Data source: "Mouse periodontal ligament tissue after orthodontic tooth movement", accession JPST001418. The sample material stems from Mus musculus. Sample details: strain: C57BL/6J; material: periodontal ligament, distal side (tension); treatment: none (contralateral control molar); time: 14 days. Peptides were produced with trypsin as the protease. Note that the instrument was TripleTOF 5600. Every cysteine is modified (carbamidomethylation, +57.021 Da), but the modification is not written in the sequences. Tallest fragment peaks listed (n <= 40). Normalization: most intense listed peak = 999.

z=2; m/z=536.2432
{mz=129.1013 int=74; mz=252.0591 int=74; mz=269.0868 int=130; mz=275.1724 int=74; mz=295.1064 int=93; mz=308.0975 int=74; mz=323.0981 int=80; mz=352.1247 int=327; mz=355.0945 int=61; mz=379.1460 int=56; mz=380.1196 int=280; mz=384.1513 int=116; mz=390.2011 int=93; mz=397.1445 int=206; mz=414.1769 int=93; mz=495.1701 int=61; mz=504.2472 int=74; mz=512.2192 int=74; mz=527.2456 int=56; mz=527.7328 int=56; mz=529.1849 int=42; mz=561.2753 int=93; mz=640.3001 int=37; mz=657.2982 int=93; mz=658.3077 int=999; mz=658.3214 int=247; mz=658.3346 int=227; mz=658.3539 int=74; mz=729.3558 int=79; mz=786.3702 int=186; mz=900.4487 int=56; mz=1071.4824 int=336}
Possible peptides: {"GNNGAPGNDGAK": "99%"}
Chemical formula: C41H66N16O18
Calculated monoisotopic mass: 1070.4741 Da
Precursor mass error: -2.1 ppm
Matched intensity: 41%
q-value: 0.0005
Protein match: Collagen alpha-1(I) chain (Col1a1, P11087)
Residues: 687-698
Observed mass: 1070.472 Da
Annotation: 275.1724 y(3); 390.2011 y(4); 504.2472 y(5); 561.2753 y(6); 658.3214 y(7); 729.3558 y(8); 786.3702 y(9); 414.1769 b(5); 640.3001 y(7)-H2O; 269.0868 b(3)-NH3; 397.1445 b(5)-NH3; 527.2456 p-H2O^2+; 527.7328 p-NH3^2+; 1071.4824 p; 384.1513 internal PGND